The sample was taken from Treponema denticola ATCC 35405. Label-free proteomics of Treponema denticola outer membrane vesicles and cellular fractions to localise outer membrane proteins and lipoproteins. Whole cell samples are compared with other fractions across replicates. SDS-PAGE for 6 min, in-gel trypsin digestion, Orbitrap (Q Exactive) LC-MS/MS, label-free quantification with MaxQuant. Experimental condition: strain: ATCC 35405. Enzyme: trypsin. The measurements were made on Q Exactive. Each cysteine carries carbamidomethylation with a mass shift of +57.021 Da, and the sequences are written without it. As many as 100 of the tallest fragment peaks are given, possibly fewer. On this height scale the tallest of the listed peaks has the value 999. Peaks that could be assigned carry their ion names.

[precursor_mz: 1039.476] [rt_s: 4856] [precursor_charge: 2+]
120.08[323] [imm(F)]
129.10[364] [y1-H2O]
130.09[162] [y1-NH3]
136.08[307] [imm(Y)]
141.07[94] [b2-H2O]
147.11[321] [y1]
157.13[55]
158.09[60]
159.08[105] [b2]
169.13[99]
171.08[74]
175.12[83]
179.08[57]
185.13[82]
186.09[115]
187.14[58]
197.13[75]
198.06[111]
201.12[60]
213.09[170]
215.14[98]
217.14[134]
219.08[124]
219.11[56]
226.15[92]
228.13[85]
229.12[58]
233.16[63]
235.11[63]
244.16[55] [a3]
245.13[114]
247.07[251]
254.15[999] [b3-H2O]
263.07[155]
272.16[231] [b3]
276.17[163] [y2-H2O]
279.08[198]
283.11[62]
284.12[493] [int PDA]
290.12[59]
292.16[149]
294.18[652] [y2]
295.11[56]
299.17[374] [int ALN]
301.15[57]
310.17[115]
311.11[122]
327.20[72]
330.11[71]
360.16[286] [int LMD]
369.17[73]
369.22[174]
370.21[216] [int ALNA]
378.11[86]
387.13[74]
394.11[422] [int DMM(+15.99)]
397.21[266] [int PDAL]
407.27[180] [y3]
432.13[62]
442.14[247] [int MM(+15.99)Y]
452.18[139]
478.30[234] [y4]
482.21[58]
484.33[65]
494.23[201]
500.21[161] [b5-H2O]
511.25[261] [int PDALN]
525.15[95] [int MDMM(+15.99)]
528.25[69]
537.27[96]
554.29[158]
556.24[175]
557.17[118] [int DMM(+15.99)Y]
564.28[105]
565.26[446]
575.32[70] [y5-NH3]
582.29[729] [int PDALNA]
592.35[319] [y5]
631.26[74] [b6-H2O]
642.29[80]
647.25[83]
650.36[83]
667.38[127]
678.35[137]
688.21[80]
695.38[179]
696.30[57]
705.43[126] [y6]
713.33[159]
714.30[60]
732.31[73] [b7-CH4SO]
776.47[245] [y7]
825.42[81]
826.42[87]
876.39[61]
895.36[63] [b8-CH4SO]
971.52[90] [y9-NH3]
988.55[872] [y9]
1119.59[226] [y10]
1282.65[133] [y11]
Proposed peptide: GTLMDMM(+15.99)YMPDALNAIFK
Estimated probability: 65%
Other possibilities: GTLMDM(+15.99)MYMPDALNAIFK (35%)
The doubt is over which residue is modified.
From protein: NAD-dependent epimerase/dehydratase domain-containing protein (TDE_2401, Q73JL7) | Position in protein: 209-226 | Protein's organism: Treponema denticola